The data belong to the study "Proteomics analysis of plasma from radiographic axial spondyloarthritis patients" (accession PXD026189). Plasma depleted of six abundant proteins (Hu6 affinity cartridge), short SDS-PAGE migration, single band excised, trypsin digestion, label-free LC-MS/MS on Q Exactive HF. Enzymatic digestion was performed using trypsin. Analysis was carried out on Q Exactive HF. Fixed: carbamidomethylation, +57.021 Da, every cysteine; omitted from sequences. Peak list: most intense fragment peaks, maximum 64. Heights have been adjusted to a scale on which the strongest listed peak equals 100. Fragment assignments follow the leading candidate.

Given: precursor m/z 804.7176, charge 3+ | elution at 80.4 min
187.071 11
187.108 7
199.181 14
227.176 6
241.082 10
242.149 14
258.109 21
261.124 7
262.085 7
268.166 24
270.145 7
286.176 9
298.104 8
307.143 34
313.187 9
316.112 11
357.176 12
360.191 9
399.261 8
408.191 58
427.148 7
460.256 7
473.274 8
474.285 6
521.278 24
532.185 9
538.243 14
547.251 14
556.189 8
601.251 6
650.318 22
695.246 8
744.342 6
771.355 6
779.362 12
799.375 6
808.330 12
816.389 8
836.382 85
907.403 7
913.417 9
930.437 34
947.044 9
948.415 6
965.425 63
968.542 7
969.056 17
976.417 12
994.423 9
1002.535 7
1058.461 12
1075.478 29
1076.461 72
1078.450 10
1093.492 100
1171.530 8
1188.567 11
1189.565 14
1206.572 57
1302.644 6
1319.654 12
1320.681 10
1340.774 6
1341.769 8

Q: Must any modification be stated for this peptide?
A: No reportable modification.

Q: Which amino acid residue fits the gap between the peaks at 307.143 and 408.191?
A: Difference 101.048, in line with threonine (T) (residue mass 101.048).

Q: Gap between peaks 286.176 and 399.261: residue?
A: The spacing comes out at 113.085. That corresponds to leucine or isoleucine (L/I), residue mass 113.084.

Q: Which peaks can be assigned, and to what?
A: y2 +CK 307.143, y3 +T 408.191, y4 +I 521.278, y5 +E 650.318, y6 +E 779.362, y7 +G 836.382, y8 +E 965.425, y9(2+) +Q 547.251, b2 +VS 187.108, b3 +V 286.176, b4 +L 399.261, b7 +CQE 816.389, b8 +N 930.437, b9 +Y 1093.492, b10 +L 1206.572, b11 +I 1319.654, y9-18(2+) 538.243, b3-18 268.166, b7-17 799.375, b8-17 913.417, b9-18 1075.478, b9-17 1076.461, b10-18 1188.567, b10-17 1189.565, b11-17 1302.644, EG internal 187.071, LI-28 internal 199.181, LI internal 227.176, IQ internal 242.149, QE internal 258.109, TC internal 262.085, EGE-18 internal 298.104, EGE internal 316.112, CQEN internal 532.185

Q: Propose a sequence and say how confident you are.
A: VSVLCQENYLIQEGEEITCK [99%]